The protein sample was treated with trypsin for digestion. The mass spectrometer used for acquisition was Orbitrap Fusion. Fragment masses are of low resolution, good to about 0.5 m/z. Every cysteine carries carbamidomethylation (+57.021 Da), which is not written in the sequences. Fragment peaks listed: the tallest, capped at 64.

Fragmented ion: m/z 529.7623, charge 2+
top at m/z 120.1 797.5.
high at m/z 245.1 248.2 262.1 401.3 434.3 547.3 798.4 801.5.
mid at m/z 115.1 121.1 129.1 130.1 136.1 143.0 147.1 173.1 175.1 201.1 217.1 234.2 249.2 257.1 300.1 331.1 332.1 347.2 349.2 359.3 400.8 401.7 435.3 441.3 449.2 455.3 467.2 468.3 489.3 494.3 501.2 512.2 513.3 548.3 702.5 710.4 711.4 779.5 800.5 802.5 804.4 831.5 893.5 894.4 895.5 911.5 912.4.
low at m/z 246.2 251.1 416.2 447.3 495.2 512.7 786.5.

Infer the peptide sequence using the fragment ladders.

The precursor at m/z 529.7623, charge 2+, has a neutral mass of 1057.510 Da.

Stepping through the y ions from the C-terminus, beginning from water plus a proton (19.018):
y1 147.1: +128.1 = K/Q
y2 248.2: +101.1 = T
y? 434.3: +186.1 = tentatively W, or A + D, or E + G, or S + V, order unknown
y? 547.3: +113.0 = L/I
y? 710.4: +163.1 = Y
y? 797.5: +87.1 = S
y? 911.5: +114.0 = N
The last y ion falls 147.0 short of MH+, which corresponds to F

b-ion series, N-terminus onward, starting at 1.007 (a proton):
b2 262.1: +261.1 = tentatively C(+57.02) + T, or F + N, or M(+15.99) + N, order unknown
b3 349.2: +87.1 = S
b4 512.2: +163.0 = Y

So far the sequence reads FNSYL[gap 186.1]T(K/Q), with masses in place of the unread parts. Leu and Ile weigh the same, so both are written L.

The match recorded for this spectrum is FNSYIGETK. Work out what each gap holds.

GE weighs 186.064, for the gap of 186.1.
Peptide mass: 1057.508 Da (calculated).

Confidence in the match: secure
Identified fragments: 129.1 (y1-H2O), 136.1 (immonium Y), 147.1 (y1), 234.2 (a2), 245.1 (b2-NH3), 248.2 (y2), 262.1 (b2), 331.1 (b3-H2O), 349.2 (b3), 359.3 (y3-H2O), 416.2 (y4-H2O), 434.3 (y4), 435.3 (y4 iso1), 494.3 (b4-H2O), 512.2 (b4), 547.3 (y5), 548.3 (y5 iso1), 710.4 (y6), 711.4 (y6 iso1), 779.5 (y7-H2O), 797.5 (y7), 798.4 (y7 iso1), 893.5 (y8-H2O), 894.4 (b8-H2O or y8-NH3), 911.5 (y8)